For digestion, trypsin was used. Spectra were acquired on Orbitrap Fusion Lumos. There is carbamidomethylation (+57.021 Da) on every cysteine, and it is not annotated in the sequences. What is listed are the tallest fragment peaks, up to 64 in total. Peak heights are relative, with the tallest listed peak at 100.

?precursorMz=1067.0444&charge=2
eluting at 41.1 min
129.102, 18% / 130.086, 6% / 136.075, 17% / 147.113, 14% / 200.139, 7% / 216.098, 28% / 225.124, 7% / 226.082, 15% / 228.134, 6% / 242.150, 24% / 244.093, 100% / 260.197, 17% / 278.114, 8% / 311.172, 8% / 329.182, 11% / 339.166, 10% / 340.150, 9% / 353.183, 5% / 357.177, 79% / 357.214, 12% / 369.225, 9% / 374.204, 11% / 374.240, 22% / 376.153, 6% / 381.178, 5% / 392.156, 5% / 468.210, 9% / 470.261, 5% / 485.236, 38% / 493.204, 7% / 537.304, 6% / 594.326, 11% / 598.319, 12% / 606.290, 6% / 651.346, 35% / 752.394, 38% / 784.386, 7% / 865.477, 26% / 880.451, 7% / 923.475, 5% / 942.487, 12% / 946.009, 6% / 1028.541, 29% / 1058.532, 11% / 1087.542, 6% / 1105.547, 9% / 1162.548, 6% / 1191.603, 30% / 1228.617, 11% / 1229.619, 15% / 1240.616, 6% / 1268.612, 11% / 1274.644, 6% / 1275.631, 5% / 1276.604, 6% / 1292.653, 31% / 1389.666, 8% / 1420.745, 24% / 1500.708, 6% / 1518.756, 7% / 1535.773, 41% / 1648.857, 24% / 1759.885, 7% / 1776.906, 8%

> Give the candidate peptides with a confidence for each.
NELQIDKTYYLTGGYNIK
Confidence in the match: 0.99
Alternative assignments: none in contention

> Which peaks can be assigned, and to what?
mz,ion
129.102,y1-H2O
130.086,y1-NH3
136.075,imm. Y
147.113,y1
200.139,internal NI-CO
216.098,a2
226.082,b2-H2O
228.134,internal NI
242.150,internal LQ
244.093,b2
260.197,y2
278.114,internal YN
329.182,a3
339.166,b3-H2O
340.150,b3-NH3
357.177,b3
357.214,y3-NH3
374.240,y3
392.156,internal GGYN
468.210,b4-NH3
470.261,internal LQID
485.236,b4
537.304,y4
594.326,y5
598.319,b5
651.346,y6
752.394,y7
865.477,y8
880.451,y15-NH3^2
942.487,b8
1028.541,y9
1058.532,precursor-NH3^2
1087.542,b9-H2O
1105.547,b9
1191.603,y10
1240.616,a10
1268.612,b10
1274.644,y11-H2O
1275.631,y11-NH3
1292.653,y11
1420.745,y12
1518.756,y13-NH3
1535.773,y13
1648.857,y14
1776.906,y15

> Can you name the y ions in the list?
y1, y2, y3, y4, y5, y6, y7, y8, y9, y10, y11, y12, y13, y14 and y15.

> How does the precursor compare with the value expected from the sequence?
Taking 1067.0468 as the calculated m/z, the error equals -2.2 ppm.

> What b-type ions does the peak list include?
b2, b3, b4, b5, b8, b9 and b10.

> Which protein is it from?
Type IX secretion system membrane protein PorP/SprF (CTM50_09975, A0A2D3NET3), residues 201 to 218; the same sequence is also encoded elsewhere (other genes: 13).